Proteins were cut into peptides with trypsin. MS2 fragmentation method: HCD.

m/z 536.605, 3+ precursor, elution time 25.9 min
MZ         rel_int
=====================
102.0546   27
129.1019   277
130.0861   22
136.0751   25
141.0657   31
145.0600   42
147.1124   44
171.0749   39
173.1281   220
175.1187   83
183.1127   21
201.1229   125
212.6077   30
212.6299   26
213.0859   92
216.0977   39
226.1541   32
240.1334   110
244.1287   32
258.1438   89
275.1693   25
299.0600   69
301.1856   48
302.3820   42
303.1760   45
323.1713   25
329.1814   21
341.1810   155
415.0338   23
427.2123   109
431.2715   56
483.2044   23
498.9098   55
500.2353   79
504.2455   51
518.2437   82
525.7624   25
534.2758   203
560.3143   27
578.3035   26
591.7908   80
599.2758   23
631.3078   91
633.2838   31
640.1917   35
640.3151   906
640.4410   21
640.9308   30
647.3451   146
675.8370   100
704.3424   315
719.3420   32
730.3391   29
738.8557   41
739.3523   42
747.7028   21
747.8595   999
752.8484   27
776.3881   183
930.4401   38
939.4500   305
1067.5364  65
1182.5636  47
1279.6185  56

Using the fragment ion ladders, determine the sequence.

Taking the precursor at m/z 536.605 with its charge of 3+, we get a neutral mass of 1606.793 Da.

y series from the C-terminal end, starting value H2O + H+ (19.018):
y1 175.1187: +156.1009 = R
y2 303.1760: +128.0573 = Q
y3 431.2715: +128.0955 = K
y4 560.3143: +129.0428 = E
y5 647.3451: +87.0308 = S
y6 776.3881: +129.0430 = E
y7 939.4500: +163.0619 = Y
y8 1067.5364: +128.0864 = K
y9 1182.5636: +115.0272 = D
y10 1279.6185: +97.0549 = P
Last y -> MH+ (whole peptide): 328.18 = a stretch that the mass alone does not identify

b ladder as read from the N-terminus, with a proton (1.007) as the base:
b2 201.1229: +200.1156 = maybe L/I + S, or T + V; order not shown
b3 258.1438: +57.0209 = G
b4 329.1814: +71.0376 = A

Combined: [gap 200.1156]GAPDKYESEKQR. These steps give only the mass of each gap.

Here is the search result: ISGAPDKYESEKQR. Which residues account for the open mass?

200.1156 = IS (calculated 200.116)
Its calculated mass is 1606.795 Da, and the precursor gives 1606.793.

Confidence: near certain, 99%
Interpreted peaks:
175.1187: y1
303.1760: y2
431.2715: y3
560.3143: y4
647.3451: y5
776.3881: y6
939.4500: y7
1067.5364: y8
534.2758: y8(2+)
1182.5636: y9
591.7908: y9(2+)
1279.6185: y10
640.3151: y10(2+)
675.8370: y11(2+)
704.3424: y12(2+)
747.8595: y13(2+)
498.9098: y13(3+)
201.1229: b2
258.1438: b3
329.1814: b4
525.7624: y8-17(2+)
631.3078: y10-18(2+)
738.8557: y13-18(2+)
739.3523: y13-17(2+)
183.1127: b2-18
240.1334: b3-18
173.1281: a2
301.1856: a4
145.0600: int(SG)
213.0859: int(PD)
216.0977: int(SGA)
244.1287: int(DK)
341.1810: int(PDK)
504.2455: int(PDKY)
633.2838: int(PDKYE)
102.0546: immonium E
136.0751: immonium Y